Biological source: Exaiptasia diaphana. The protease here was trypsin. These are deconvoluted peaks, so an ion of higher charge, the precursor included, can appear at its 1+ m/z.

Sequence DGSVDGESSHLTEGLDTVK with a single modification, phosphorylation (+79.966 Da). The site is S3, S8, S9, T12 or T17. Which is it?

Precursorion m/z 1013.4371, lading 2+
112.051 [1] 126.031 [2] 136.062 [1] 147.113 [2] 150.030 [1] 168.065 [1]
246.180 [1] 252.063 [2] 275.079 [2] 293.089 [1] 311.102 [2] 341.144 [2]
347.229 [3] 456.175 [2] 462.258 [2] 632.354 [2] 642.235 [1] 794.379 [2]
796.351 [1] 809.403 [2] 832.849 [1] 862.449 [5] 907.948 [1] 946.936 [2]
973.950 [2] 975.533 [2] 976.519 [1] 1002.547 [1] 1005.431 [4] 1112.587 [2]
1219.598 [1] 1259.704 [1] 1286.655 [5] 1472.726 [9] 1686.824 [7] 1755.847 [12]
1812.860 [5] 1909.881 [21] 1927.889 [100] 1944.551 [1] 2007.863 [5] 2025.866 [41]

Judged by y12 at 1286.655, y14 at 1472.726 and y16 at 1686.824, the fit is to S3 and not to S8. The site that agrees with y12 at 1286.655, y14 at 1472.726 and y16 at 1686.824 is S3 and not S9. What is seen for y8 at 862.449, y14 at 1472.726 and y16 at 1686.824 fits S3 and does not fit T12. site: S3 | peptide: DGS[+79.9663]VDGESSHLTEGLDTVK.

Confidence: 99%
Peak labels: 147.113 y1 +K | 246.180 y2 +V | 347.229 y3 +T | 462.258 y4 +D | 632.354 y6 +GL | 862.449 y8 +TE | 975.533 y9 +L | 1112.587 y10 +H | 1286.655 y12 +SS | 1472.726 y14 +GE | 794.379 y15++ +D | 1686.824 y16 +V | 1755.847 y17-H3PO4 | 1812.860 y18-H3PO4 | 341.144 b4-H3PO4 | 456.175 b5-H3PO4 | 642.235 b7-H3PO4 | 2025.866 precursor